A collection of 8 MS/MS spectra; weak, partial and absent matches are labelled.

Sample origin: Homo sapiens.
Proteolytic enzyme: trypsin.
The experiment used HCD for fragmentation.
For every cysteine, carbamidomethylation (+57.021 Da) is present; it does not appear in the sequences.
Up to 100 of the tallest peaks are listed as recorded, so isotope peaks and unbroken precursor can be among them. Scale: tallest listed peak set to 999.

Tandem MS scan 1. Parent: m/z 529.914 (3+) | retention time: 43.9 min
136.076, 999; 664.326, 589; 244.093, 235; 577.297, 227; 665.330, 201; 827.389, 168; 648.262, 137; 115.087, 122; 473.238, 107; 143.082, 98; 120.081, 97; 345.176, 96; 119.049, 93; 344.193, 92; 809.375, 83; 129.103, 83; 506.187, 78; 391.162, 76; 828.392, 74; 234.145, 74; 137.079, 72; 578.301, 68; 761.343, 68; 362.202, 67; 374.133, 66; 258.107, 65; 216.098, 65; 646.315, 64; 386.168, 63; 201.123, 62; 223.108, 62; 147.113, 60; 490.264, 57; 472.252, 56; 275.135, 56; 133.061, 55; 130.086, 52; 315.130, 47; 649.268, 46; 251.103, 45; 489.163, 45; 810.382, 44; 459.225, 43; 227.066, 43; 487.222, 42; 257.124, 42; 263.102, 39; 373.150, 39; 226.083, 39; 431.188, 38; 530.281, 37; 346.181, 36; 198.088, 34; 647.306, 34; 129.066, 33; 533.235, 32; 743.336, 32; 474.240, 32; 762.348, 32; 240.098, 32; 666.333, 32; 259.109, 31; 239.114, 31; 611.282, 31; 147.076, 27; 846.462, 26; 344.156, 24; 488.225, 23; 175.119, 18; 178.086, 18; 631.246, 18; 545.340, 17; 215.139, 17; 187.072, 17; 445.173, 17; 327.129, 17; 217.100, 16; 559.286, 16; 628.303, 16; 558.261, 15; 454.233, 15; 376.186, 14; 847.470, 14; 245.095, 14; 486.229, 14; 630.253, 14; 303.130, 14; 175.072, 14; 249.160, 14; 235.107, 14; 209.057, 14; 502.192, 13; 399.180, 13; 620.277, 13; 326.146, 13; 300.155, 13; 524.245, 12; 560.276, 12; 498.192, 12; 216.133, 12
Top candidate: AADQFDIYSSQQSK - 99%
Mods: none | Formula: C68H102N18O26 | Cleavages seen: 12 of 13 | Order not shown by the fragments: none
Fragment assignments: 115.087 = a_2 | 120.081 = imm(F) | 129.103 = y_1-H2O | 130.086 = y_1-NH3 | 136.076 = imm(Y) | 137.079 = imm(Y) iso1 | 143.082 = b_2 | 147.076 = internal SS-CO | 147.113 = y_1 | 175.072 = internal SS | 187.072 = internal AD | 198.088 = internal SQ-H2O | 216.098 = internal SQ | 216.133 = y_2-H2O | 217.100 = internal SQ iso1 | 223.108 = internal YS-CO | 234.145 = y_2 | 235.107 = internal FD-CO | 240.098 = b_3-H2O | 244.093 = internal DQ | 245.095 = internal DQ iso1 | 251.103 = internal YS | 257.124 = internal QQ | 258.107 = b_3 | 263.102 = internal FD | 303.130 = internal SSQ | 315.130 = internal ADQ | 326.146 = internal SQQ-H2O | 344.156 = internal SQQ | 344.193 = y_3-H2O | 345.176 = y_3-NH3 | 346.181 = y_3-NH3 iso1 | 362.202 = y_3 | 376.186 = internal FDI | 386.168 = b_4 | 391.162 = internal DQF | 431.188 = internal SSQQ | 472.252 = y_4-H2O | 473.238 = y_4-NH3 | 474.240 = y_4-NH3 iso1 | 490.264 = y_4 | 506.187 = internal DQFD | 533.235 = b_5 | 559.286 = y_5-H2O | 577.297 = y_5 | 578.301 = y_5 iso1 | 630.253 = b_6-H2O | 646.315 = y_6-H2O | 648.262 = b_6 | 649.268 = b_6 iso1 | 664.326 = y_6 | 665.330 = y_6 iso1 | 666.333 = y_6 iso2 | 743.336 = b_7-H2O | 761.343 = b_7 | 762.348 = b_7 iso1 | 809.375 = y_7-H2O | 810.382 = y_7-H2O iso1 | 827.389 = y_7 | 828.392 = y_7 iso1

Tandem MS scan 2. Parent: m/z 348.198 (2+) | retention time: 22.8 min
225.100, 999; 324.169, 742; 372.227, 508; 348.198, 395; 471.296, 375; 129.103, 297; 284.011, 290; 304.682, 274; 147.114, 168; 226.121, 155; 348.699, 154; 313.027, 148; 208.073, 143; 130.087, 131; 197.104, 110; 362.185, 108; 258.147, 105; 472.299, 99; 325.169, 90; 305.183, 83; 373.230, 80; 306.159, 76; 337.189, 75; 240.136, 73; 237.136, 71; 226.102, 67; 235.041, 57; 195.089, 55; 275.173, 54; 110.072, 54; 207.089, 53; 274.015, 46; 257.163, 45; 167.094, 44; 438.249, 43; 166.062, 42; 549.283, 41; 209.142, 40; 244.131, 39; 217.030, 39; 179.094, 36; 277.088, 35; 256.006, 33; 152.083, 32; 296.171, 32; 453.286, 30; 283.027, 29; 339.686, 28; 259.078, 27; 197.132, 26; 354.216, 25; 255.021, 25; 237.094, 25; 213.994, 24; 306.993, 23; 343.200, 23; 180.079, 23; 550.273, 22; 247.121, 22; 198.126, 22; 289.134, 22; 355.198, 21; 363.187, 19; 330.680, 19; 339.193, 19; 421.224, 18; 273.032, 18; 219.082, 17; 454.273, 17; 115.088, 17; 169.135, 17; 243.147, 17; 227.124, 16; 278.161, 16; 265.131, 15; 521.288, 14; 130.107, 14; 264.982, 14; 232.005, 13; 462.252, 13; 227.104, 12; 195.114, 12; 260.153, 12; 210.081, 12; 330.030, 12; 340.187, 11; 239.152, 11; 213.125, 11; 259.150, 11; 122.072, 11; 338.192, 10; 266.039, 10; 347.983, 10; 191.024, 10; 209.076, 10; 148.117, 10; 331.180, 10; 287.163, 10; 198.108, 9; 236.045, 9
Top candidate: SHVPQK - 99%
Mods: none | Formula: C30H50N10O9 | Cleavages seen: 5 of 5 | Order not shown by the fragments: none
Fragment assignments: 110.072 = imm(H) | 129.103 = y_1-H2O | 130.087 = y_1-NH3 | 130.107 = y_1-H2O iso1 | 147.114 = y_1 | 148.117 = y_1 iso1 | 197.104 = a_2 | 198.108 = a_2 iso1 | 198.126 = internal PQ-CO | 207.089 = b_2-H2O | 209.142 = internal HV-CO | 225.100 = b_2 | 226.102 = b_2 iso1 | 226.121 = internal PQ | 227.104 = b_2 iso2 | 227.124 = internal PQ iso1 | 237.136 = internal HV | 257.163 = y_2-H2O | 258.147 = y_2-NH3 | 259.150 = y_2-NH3 iso1 | 275.173 = y_2 | 296.171 = a_3 | 304.682 = y_5++ | 305.183 = y_5++ iso1 | 306.159 = b_3-H2O | 324.169 = b_3 | 325.169 = b_3 iso1 | 339.193 = parent-H2O++ | 339.686 = parent-NH3++ | 340.187 = parent-NH3++ iso1 | 348.198 = parent++ | 348.699 = parent++ iso1 | 354.216 = y_3-H2O | 355.198 = y_3-NH3 | 372.227 = y_3 | 373.230 = y_3 iso1 | 421.224 = b_4 | 453.286 = y_4-H2O | 454.273 = y_4-NH3 | 462.252 = internal HVPQ | 471.296 = y_4 | 472.299 = y_4 iso1 | 521.288 = a_5 | 549.283 = b_5

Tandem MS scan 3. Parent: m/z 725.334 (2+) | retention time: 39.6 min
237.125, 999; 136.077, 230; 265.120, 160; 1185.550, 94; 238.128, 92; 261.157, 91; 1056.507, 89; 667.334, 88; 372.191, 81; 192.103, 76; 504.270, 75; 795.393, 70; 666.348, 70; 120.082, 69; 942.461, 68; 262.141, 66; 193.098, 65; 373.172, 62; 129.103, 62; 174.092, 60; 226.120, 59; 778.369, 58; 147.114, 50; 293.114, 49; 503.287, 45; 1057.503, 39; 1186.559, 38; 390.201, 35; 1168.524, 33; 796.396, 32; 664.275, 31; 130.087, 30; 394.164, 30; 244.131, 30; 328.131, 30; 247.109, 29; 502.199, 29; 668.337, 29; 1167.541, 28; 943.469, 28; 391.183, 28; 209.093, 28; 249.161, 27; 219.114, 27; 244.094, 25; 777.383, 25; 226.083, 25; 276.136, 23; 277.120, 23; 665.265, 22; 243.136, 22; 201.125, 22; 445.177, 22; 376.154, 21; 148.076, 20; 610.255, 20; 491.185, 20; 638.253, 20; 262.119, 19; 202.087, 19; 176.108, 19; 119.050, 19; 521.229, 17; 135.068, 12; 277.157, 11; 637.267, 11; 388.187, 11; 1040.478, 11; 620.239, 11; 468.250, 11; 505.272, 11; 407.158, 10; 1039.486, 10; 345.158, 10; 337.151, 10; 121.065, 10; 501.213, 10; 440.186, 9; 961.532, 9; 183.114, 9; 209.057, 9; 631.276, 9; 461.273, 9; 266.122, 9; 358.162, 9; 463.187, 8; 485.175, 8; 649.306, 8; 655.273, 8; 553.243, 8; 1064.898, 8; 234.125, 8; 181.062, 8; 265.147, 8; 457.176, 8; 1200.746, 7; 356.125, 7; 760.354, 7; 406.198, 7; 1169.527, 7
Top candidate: TYENFQYLEN[+0.9840]K - 70% or TYENFQ[+0.9840]YLENK - 25%
Fragment assignments for the leading candidate: 120.082 = imm(F) | 129.103 = y_1-H2O | 130.087 = y_1-NH3 | 136.077 = imm(Y) | 147.114 = y_1 | 226.083 = internal EN-H2O | 234.125 = internal NF-CO | 237.125 = a_2 | 238.128 = a_2 iso1 | 243.136 = internal LE | 244.094 = internal EN | 244.131 = y_2-H2O | 247.109 = b_2-H2O | 249.161 = internal YL-CO | 262.119 = internal NF | 262.141 = y_2 | 265.120 = b_2 | 266.122 = b_2 iso1 | 276.136 = internal FQ | 277.157 = internal YL | 293.114 = internal YE | 358.162 = internal LEN[+0.9840] | 373.172 = y_3-H2O | 376.154 = b_3-H2O | 388.187 = internal YLE-H2O | 391.183 = y_3 | 394.164 = b_3 | 406.198 = internal YLE | 407.158 = internal YEN | 491.185 = b_4-NH3 | 504.270 = y_4 | 505.272 = y_4 iso1 | 521.229 = internal YLEN[+0.9840] | 553.243 = internal NFQY | 637.267 = b_5-H2O | 638.253 = b_5-NH3 | 655.273 = b_5 | 667.334 = y_5 | 668.337 = y_5 iso1 | 777.383 = y_6-H2O | 778.369 = y_6-NH3 | 795.393 = y_6 | 796.396 = y_6 iso1 | 942.461 = y_7 | 943.469 = y_7 iso1 | 1039.486 = y_8-NH3 | 1056.507 = y_8 | 1057.503 = y_8 iso1 | 1167.541 = y_9-H2O | 1168.524 = y_9-NH3 | 1169.527 = y_9-NH3 iso1 | 1185.550 = y_9 | 1186.559 = y_9 iso1

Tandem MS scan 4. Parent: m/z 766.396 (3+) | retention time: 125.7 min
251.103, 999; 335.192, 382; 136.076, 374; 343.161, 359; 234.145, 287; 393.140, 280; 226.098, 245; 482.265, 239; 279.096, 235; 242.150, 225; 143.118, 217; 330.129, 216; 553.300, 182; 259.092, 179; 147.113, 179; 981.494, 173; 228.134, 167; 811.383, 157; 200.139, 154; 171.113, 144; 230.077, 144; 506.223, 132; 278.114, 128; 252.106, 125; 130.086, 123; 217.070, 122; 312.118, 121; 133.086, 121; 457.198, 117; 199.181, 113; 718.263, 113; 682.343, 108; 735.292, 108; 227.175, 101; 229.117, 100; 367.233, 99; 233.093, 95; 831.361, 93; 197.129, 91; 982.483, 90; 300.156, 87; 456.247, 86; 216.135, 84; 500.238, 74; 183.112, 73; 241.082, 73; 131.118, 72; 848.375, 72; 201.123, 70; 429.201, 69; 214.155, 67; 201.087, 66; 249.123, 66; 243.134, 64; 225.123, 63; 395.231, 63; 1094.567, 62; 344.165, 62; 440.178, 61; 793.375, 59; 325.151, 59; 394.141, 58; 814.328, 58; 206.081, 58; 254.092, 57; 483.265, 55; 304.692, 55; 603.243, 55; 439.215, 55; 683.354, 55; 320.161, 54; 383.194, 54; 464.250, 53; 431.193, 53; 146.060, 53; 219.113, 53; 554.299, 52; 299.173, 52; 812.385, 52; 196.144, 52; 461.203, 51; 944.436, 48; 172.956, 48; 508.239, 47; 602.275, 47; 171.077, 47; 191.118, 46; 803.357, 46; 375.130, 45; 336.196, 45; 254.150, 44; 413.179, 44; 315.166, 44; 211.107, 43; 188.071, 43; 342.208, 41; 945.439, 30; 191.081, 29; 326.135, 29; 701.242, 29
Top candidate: DYNLNDILLQLGIEEAFTSK selected as M+1 - 90%
Mods: none | Formula: C103H162N24O35 | Cleavages seen: 14 of 19 | Order not shown by the fragments: D1-Y2, N5-D6, L8-Q10, G12-I13
Fragment assignments: 130.086 = y_1-NH3 | 136.076 = imm(Y) | 143.118 = internal LG-CO | 147.113 = y_1 | 171.113 = internal LG | 191.118 = internal AF-CO | 199.181 = internal IL-CO | 200.139 = internal NL-CO | 201.087 = internal EA | 201.123 = internal DI-CO | 214.155 = internal LQ-CO | 216.135 = y_2-H2O | 219.113 = internal AF | 225.123 = internal IE-H2O | 227.175 = internal IL | 228.134 = internal NL | 229.117 = internal DI | 230.077 = internal ND | 234.145 = y_2 | 241.082 = internal EE-H2O | 242.150 = internal LQ | 243.134 = internal IE | 249.123 = internal FT | 251.103 = a_2 | 252.106 = a_2 iso1 | 259.092 = internal EE | 278.114 = internal YN | 279.096 = b_2 | 299.173 = internal QLG | 300.156 = internal GIE | 312.118 = internal EEA-H2O | 320.161 = internal AFT | 330.129 = internal EEA | 335.192 = y_3 | 336.196 = y_3 iso1 | 343.161 = internal LND | 344.165 = internal LND iso1 | 375.130 = b_3-H2O | 393.140 = b_3 | 394.141 = b_3 iso1 | 429.201 = internal GIEE | 456.247 = internal LNDI | 464.250 = y_4-H2O | 482.265 = y_4 | 483.265 = y_4 iso1 | 506.223 = b_4 | 553.300 = y_5 | 554.299 = y_5 iso1 | 603.243 = b_5-NH3 | 682.343 = y_6 | 718.263 = b_6-NH3 | 735.292 = b_6 | 793.375 = y_7-H2O | 811.383 = y_7 | 812.385 = y_7 iso1 | 831.361 = b_7-NH3 | 848.375 = b_7 | 944.436 = b_8-NH3 | 945.439 = b_8-NH3 iso1 | 981.494 = y_9 | 1094.567 = y_10

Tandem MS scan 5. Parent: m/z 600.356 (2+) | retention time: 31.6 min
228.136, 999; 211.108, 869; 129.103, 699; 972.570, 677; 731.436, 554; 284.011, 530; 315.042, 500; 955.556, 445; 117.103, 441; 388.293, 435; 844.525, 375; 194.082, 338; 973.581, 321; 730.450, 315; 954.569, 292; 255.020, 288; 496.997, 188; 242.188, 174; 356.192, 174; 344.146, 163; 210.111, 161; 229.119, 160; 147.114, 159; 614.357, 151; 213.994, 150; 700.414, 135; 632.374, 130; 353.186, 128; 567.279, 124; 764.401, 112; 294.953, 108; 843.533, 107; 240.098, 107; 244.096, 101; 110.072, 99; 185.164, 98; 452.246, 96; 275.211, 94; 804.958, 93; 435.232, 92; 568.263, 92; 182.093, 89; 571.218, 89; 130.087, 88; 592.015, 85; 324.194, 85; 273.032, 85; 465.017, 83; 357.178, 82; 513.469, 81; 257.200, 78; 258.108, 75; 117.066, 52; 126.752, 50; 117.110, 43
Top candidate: VQQLVQ[+0.9840]DLKK - 99%
Mods: deamidation on Q6 | Formula: C53H94N14O17 | Cleavages seen: 7 of 9 | Order not shown by the fragments: V1-Q2, Q6-D7
Fragment assignments: 129.103 = y_1-H2O | 130.087 = y_1-NH3 | 147.114 = y_1 | 211.108 = b_2-NH3 | 228.136 = b_2 | 229.119 = internal VQ[+0.9840] | 242.188 = internal LK | 257.200 = y_2-H2O | 275.211 = y_2 | 344.146 = internal VQ[+0.9840]D | 356.192 = b_3 | 388.293 = y_3 | 452.246 = b_4-NH3 | 614.357 = y_5-H2O | 632.374 = y_5 | 731.436 = y_6 | 844.525 = y_7 | 954.569 = y_8-H2O | 955.556 = y_8-NH3 | 972.570 = y_8 | 973.581 = y_8 iso1

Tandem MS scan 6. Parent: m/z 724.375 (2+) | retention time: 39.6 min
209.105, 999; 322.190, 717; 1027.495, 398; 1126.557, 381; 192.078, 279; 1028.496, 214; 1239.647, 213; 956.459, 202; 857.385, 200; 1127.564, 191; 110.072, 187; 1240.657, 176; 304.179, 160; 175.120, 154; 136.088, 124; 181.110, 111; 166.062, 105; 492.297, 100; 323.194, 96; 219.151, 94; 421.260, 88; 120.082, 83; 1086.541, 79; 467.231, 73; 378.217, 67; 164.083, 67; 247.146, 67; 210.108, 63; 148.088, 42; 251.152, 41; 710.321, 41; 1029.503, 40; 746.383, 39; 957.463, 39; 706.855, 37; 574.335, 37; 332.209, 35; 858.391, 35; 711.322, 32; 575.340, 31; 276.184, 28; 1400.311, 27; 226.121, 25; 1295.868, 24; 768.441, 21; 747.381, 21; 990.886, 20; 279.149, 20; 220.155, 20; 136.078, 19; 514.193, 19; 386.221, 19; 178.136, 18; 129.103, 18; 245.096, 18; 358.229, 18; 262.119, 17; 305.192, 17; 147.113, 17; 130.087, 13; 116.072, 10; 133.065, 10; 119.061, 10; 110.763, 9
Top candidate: AHLVAVFNEYQ[+0.9840]R - 98%
Mods: deamidation on Q11 | Formula: C66H98N18O19 | Cleavages seen: 8 of 11 | Order not shown by the fragments: A1-H2, N8-E9, Y10-Q11
Fragment assignments: 110.072 = imm(H) | 120.082 = imm(F) | 136.078 = imm(Y) | 175.120 = y_1 | 181.110 = a_2 | 209.105 = b_2 | 210.108 = b_2 iso1 | 219.151 = internal VF-CO | 220.155 = internal VF-CO iso1 | 247.146 = internal VF | 251.152 = internal HL | 262.119 = internal FN | 304.179 = b_3-H2O | 322.190 = b_3 | 323.194 = b_3 iso1 | 421.260 = b_4 | 467.231 = y_3 | 492.297 = b_5 | 710.321 = y_5 | 711.322 = y_5 iso1 | 857.385 = y_6 | 858.391 = y_6 iso1 | 956.459 = y_7 | 957.463 = y_7 iso1 | 1027.495 = y_8 | 1028.496 = y_8 iso1 | 1029.503 = y_8 iso2 | 1126.557 = y_9 | 1127.564 = y_9 iso1 | 1239.647 = y_10 | 1240.657 = y_10 iso1

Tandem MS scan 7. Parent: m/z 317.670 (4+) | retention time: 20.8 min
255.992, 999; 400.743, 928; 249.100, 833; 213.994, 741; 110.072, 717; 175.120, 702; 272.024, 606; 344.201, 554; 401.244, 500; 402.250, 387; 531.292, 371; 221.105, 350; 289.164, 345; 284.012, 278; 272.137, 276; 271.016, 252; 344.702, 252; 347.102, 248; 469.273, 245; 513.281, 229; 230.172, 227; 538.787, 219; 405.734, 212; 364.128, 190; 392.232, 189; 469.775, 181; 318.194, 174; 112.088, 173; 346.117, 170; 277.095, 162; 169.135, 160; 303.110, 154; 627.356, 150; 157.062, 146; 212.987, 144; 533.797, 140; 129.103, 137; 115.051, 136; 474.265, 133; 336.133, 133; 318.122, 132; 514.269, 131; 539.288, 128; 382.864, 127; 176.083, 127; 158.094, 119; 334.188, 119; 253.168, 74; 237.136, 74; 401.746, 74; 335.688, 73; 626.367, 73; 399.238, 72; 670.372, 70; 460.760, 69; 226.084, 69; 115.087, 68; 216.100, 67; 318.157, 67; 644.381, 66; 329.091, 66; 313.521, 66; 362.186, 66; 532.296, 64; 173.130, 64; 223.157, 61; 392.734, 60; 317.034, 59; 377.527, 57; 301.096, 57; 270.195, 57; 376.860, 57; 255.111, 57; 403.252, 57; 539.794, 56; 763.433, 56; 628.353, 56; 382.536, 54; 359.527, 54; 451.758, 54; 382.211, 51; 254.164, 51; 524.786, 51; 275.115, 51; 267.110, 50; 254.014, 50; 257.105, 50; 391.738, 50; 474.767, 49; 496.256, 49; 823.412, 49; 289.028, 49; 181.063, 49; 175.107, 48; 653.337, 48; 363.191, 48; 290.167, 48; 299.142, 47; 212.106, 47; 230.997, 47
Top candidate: SNEHIRELNR - 99%
Mods: none | Formula: C51H86N20O18 | Cleavages seen: 7 of 9 | Order not shown by the fragments: S1-N2, E7-L8
Fragment assignments: 110.072 = imm(H) | 112.088 = imm(R-NH3) | 158.094 = y_1-NH3 | 175.120 = y_1 | 226.084 = b_4-NH3++ | 272.137 = y_2-NH3 | 289.164 = y_2 | 290.167 = y_2 iso1 | 335.688 = y_5-NH3++ | 344.201 = y_5++ | 344.702 = y_5++ iso1 | 391.738 = y_6-H2O++ | 392.232 = y_6-NH3++ | 392.734 = y_6-NH3++ iso1 | 399.238 = internal IRE | 400.743 = y_6++ | 401.244 = y_6++ iso1 | 401.746 = y_6++ iso2 | 460.760 = y_7-NH3++ | 469.273 = y_7++ | 469.775 = y_7++ iso1 | 513.281 = y_4-H2O | 514.269 = y_4-NH3 | 524.786 = y_8-H2O++ | 531.292 = y_4 | 532.296 = y_4 iso1 | 533.797 = y_8++ | 670.372 = y_5-NH3

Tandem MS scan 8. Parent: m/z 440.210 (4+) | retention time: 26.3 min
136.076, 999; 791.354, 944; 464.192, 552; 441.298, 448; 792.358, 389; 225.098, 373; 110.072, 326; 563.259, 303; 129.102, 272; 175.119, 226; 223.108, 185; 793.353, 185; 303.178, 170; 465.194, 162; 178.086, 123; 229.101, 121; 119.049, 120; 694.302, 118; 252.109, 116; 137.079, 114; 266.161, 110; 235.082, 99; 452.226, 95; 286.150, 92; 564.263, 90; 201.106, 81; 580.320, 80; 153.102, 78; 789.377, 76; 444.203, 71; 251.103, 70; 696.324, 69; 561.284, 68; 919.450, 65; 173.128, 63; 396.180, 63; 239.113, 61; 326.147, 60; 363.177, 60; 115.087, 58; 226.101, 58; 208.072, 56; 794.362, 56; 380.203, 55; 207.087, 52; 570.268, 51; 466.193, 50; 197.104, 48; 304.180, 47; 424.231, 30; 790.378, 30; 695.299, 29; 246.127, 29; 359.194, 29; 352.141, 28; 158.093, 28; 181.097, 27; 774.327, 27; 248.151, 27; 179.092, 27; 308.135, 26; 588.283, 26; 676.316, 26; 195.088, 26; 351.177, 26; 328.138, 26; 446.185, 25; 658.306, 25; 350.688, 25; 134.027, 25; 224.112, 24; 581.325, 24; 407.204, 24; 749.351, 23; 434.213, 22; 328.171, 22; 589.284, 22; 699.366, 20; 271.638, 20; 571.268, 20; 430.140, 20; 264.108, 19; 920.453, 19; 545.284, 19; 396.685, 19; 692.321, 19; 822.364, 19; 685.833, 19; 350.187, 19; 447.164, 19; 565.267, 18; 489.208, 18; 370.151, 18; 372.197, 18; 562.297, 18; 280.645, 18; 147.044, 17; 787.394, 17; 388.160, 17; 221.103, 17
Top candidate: YSHTVNHKPMVCQ[+0.9840]R - 99%
Mods: deamidation on Q13 | Formula: C74H116N24O22S2 | Cleavages seen: 10 of 13 | Order not shown by the fragments: Y1-S2, N6-H7, C12-Q13
Fragment assignments: 110.072 = imm(H) | 136.076 = imm(Y) | 137.079 = imm(Y) iso1 | 158.093 = y_1-NH3 | 175.119 = y_1 | 197.104 = internal SH-CO | 201.106 = internal PM-CO | 207.087 = internal SH-H2O | 221.103 = internal HT-H2O | 223.108 = a_2 | 224.112 = internal NH-CO | 225.098 = internal SH | 226.101 = internal SH iso1 | 229.101 = internal PM | 239.113 = internal HT | 251.103 = b_2 | 252.109 = internal NH | 266.161 = internal HK | 286.150 = y_2-H2O | 308.135 = internal SHT-H2O | 326.147 = internal SHT | 328.171 = internal PMV | 351.177 = internal VNH | 370.151 = b_3-H2O | 380.203 = internal NHK | 388.160 = b_3 | 396.180 = y_6++ | 396.685 = y_6++ iso1 | 446.185 = y_3-H2O | 447.164 = y_3-NH3 | 452.226 = internal HTVN | 464.192 = y_3 | 465.194 = y_3 iso1 | 466.193 = y_3 iso2 | 489.208 = b_4 | 563.259 = y_4 | 564.263 = y_4 iso1 | 565.267 = y_4 iso2 | 570.268 = b_5-H2O | 571.268 = b_5-H2O iso1 | 588.283 = b_5 | 685.833 = y_11++ | 694.302 = y_5 | 695.299 = y_5 iso1 | 774.327 = y_6-NH3 | 789.377 = y_13-NH3++ | 791.354 = y_6 | 792.358 = y_6 iso1 | 919.450 = y_7 | 920.453 = y_7 iso1